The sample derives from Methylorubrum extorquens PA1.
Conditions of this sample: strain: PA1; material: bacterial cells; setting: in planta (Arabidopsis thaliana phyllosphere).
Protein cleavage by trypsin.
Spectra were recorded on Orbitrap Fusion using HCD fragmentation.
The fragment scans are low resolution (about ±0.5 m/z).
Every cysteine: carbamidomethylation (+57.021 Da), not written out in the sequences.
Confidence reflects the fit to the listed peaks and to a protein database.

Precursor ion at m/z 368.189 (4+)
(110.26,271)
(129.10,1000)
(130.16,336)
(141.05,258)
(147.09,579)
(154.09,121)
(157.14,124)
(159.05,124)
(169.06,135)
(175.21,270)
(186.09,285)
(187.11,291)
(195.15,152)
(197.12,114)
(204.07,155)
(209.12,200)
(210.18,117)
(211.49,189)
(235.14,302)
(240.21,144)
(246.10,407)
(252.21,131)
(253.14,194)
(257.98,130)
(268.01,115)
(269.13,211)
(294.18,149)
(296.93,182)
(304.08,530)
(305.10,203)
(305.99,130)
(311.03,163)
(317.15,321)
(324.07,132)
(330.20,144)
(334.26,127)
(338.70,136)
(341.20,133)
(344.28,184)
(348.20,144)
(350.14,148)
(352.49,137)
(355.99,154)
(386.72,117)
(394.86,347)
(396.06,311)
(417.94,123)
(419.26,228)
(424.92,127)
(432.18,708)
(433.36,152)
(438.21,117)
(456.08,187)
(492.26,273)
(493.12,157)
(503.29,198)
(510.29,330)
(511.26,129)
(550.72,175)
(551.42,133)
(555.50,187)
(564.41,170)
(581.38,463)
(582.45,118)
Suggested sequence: LANAHDLSTKDER (95%)
Modifications: none
Elemental formula: C60H100N20O23
Bond coverage: 5 of 12
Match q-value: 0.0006
Measured neutral mass: 1468.727 Da
Stretches of unproven order: L1-D6, S8-K10
Interpreted peaks:
(110.26,271) "H immonium"
(129.10,1000) "none"
(130.16,336) "none"
(141.05,258) "none"
(147.09,579) "none"
(154.09,121) "none"
(157.14,124) "a2 or y1-H2O"
(159.05,124) "none"
(169.06,135) "none"
(175.21,270) "y1"
(186.09,285) "none"
(187.11,291) "none"
(195.15,152) "none"
(197.12,114) "none"
(204.07,155) "none"
(209.12,200) "none"
(210.18,117) "none"
(211.49,189) "none"
(235.14,302) "none"
(240.21,144) "none"
(246.10,407) "y6 3+"
(252.21,131) "none"
(253.14,194) "none"
(257.98,130) "none"
(268.01,115) "none"
(269.13,211) "none"
(294.18,149) "none"
(296.93,182) "none"
(304.08,530) "y2"
(305.10,203) "none"
(305.99,130) "none"
(311.03,163) "none"
(317.15,321) "none"
(324.07,132) "none"
(330.20,144) "none"
(334.26,127) "none"
(338.70,136) "none"
(341.20,133) "none"
(344.28,184) "none"
(348.20,144) "none"
(350.14,148) "none"
(352.49,137) "none"
(355.99,154) "none"
(386.72,117) "none"
(394.86,347) "none"
(396.06,311) "none"
(417.94,123) "none"
(419.26,228) "y3"
(424.92,127) "y7 2+"
(432.18,708) "none"
(433.36,152) "none"
(438.21,117) "none"
(456.08,187) "none"
(492.26,273) "none"
(493.12,157) "none"
(503.29,198) "none"
(510.29,330) "none"
(511.26,129) "none"
(550.72,175) "none"
(551.42,133) "none"
(555.50,187) "none"
(564.41,170) "none"
(581.38,463) "none"
(582.45,118) "none"